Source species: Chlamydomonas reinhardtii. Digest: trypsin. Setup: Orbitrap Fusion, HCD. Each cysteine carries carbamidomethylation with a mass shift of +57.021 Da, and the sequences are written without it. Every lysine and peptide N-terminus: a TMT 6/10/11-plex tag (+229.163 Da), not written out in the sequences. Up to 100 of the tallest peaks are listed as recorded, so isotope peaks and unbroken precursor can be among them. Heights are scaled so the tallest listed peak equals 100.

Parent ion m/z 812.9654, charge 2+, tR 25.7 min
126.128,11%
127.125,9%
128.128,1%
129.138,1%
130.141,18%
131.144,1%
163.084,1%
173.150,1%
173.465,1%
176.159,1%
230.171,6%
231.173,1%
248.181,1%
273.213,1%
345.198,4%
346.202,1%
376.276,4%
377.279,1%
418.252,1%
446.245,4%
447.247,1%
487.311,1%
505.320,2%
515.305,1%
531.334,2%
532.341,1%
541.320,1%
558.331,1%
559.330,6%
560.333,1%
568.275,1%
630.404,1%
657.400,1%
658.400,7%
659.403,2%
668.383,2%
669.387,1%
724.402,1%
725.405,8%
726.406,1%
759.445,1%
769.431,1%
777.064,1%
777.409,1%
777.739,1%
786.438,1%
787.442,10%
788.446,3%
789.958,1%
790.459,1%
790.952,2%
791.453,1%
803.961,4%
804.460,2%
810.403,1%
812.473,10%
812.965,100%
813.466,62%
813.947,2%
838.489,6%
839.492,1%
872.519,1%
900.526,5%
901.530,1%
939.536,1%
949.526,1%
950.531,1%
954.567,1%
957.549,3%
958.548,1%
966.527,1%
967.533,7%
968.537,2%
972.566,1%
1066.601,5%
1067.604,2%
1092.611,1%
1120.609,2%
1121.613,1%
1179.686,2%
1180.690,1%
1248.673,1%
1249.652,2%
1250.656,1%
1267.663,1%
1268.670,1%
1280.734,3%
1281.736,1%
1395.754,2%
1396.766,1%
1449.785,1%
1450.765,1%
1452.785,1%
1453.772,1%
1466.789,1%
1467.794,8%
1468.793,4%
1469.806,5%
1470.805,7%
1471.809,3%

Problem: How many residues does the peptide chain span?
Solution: 10 residues.

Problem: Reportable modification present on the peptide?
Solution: None.

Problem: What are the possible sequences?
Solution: DTLVELGYEK (prob. 0.99)

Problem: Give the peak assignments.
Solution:
m/z 126.128: tag reporter
m/z 127.125: tag reporter
m/z 128.128: tag reporter
m/z 129.138: tag reporter
m/z 130.141: tag reporter
m/z 131.144: tag reporter
m/z 230.171: tag ion
m/z 231.173: tag ion+i
m/z 345.198: b1
m/z 346.202: b1+i
m/z 376.276: y1
m/z 377.279: y1+i
m/z 418.252: a2
m/z 446.245: b2
m/z 447.247: b2+i
m/z 487.311: y2-H2O
m/z 505.320: y2
m/z 531.334: a3
m/z 532.341: a3+i
m/z 541.320: b3-H2O
m/z 559.330: b3
m/z 560.333: b3+i
m/z 630.404: a4
m/z 658.400: b4
m/z 659.403: b4+i
m/z 668.383: y3
m/z 669.387: y3+i
m/z 725.405: y4
m/z 726.406: y4+i
m/z 759.445: a5
m/z 769.431: b5-H2O
m/z 787.442: b5
m/z 788.446: b5+i
m/z 803.961: p-H2O^2
m/z 804.460: p-H2O^2+i
m/z 812.965: p^2
m/z 813.466: p^2+i
m/z 838.489: y5
m/z 839.492: y5+i
m/z 900.526: b6
m/z 901.530: b6+i
m/z 939.536: b7-H2O
m/z 949.526: y6-H2O
m/z 950.531: y6-H2O+i
m/z 957.549: b7
m/z 958.548: b7+i
m/z 967.533: y6
m/z 968.537: y6+i
m/z 1066.601: y7
m/z 1067.604: y7+i
m/z 1092.611: a8
m/z 1120.609: b8
m/z 1121.613: b8+i
m/z 1179.686: y8
m/z 1180.690: y8+i
m/z 1249.652: b9
m/z 1250.656: b9+i
m/z 1280.734: y9
m/z 1281.736: y9+i

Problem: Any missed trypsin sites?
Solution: None present.

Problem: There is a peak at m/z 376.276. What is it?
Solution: At m/z 376.276 the ion is y1, which denotes the last residue (K), charge 1+.